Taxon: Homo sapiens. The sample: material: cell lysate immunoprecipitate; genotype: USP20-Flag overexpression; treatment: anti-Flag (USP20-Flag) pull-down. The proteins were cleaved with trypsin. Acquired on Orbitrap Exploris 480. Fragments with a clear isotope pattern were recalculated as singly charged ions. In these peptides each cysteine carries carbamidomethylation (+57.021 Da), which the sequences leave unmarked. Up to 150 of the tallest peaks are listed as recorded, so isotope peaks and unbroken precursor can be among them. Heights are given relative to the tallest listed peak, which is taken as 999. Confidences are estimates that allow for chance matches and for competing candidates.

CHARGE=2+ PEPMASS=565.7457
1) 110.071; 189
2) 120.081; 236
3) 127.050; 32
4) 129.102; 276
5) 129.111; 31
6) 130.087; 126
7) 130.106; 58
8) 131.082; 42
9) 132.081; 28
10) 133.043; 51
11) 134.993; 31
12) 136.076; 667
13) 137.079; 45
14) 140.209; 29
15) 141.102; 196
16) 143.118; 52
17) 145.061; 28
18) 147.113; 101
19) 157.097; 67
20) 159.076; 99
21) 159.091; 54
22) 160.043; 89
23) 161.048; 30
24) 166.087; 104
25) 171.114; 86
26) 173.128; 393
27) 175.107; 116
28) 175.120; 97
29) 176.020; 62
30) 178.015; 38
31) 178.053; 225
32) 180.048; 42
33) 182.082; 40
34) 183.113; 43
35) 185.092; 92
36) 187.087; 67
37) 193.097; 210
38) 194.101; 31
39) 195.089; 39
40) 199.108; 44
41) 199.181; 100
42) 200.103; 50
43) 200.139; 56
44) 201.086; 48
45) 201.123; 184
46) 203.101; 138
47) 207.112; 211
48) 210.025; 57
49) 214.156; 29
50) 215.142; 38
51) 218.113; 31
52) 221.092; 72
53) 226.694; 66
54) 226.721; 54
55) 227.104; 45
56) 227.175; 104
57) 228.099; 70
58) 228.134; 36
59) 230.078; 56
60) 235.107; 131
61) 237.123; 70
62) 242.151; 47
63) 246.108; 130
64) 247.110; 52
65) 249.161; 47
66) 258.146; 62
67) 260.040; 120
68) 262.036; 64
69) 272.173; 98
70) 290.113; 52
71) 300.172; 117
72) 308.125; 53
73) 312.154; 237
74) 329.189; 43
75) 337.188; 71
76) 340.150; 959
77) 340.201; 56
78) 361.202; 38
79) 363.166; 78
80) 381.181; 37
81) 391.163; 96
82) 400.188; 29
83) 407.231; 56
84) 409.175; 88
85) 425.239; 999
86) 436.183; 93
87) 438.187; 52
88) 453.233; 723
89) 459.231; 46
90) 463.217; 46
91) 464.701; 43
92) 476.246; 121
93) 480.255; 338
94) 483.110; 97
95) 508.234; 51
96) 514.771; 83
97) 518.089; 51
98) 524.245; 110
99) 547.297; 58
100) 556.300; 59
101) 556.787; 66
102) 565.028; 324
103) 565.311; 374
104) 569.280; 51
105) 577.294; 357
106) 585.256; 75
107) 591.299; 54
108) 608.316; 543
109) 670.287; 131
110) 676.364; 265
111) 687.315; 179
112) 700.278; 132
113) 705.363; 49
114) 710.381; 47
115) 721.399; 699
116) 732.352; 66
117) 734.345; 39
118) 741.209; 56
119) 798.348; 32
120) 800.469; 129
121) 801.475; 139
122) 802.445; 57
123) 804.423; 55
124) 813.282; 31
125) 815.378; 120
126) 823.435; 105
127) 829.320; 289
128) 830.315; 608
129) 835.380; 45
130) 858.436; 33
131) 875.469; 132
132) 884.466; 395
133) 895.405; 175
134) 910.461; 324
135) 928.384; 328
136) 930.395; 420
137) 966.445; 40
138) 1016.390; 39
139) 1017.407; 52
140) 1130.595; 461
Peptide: TTVEDFCMK (confidence 0.90)
Precursor error: -1.4 ppm; Matched intensity: 11%; Cleavages seen: 6 of 8; Protein match: Developmentally-regulated GTP-binding protein 1 (DRG1, Q9Y295); Protein positions: 316-324; Species: Homo sapiens; Precursor neutral mass: 1129.477 Da; Order not fixed by the main ion series: C7-M8
Ion assignments: 147.113 (y1), 438.187 (y3), 585.256 (y4), 700.278 (y5), 829.320 (y6), 928.384 (y7), 464.701 (y7++), 203.101 (b2), 129.102 (y1-H2O), 130.087 (y1-NH3), 185.092 (b2-H2O), 175.107 (a2), 120.081 (Imm-F), 133.043 (Imm-C(cam)), 130.106 (y1-H2O isotope)